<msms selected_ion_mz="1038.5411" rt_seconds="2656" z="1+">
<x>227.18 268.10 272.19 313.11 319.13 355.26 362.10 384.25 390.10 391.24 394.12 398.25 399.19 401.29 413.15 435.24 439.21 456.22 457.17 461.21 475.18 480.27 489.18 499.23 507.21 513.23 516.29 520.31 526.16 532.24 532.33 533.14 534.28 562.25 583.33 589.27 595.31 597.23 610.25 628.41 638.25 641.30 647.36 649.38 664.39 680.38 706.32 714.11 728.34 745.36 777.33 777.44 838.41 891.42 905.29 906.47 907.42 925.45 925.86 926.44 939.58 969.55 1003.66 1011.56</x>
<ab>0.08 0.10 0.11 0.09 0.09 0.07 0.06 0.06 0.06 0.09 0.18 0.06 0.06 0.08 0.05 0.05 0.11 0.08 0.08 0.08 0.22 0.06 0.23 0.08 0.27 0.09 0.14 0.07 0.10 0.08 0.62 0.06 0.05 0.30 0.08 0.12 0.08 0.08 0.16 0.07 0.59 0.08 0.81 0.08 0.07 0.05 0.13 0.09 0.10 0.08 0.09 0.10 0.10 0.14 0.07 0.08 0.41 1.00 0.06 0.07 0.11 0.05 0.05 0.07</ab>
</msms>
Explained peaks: y3 (401.29), y4 (532.33), y5 (647.36), y7 (925.45), b4 (507.21), b5 (638.25), y6-NH3 (745.36), a5 (610.25), int. DDM (362.10), int. YDD (394.12), int. DDMI (475.18), y7 M+1 (926.44)
ID: LYDDMIRL (very high, 99%)
Modified residues: none
Calculated monoisotopic mass: 1037.5216 Da
Precursor mass error: +11.8 ppm
Matched intensity: 45%
Backbone bonds with an ion: 4 of 7
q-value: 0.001
Protein: Intraflagellar transport protein 172 homolog (IFT172, Q9UG01)
Protein's organism: Homo sapiens
Neutral mass: 1037.534 Da

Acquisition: The sample derives from Homo sapiens. Recorded for this sample: material: pancreatic islets; clinical group: non-diabetic donor; treatment: none (untreated); extract: HLA class I-bound peptides (W6/32 immunoprecipitation). Take into account that no protease digestion was applied to these peptides. The peptides were measured on timsTOF SCP.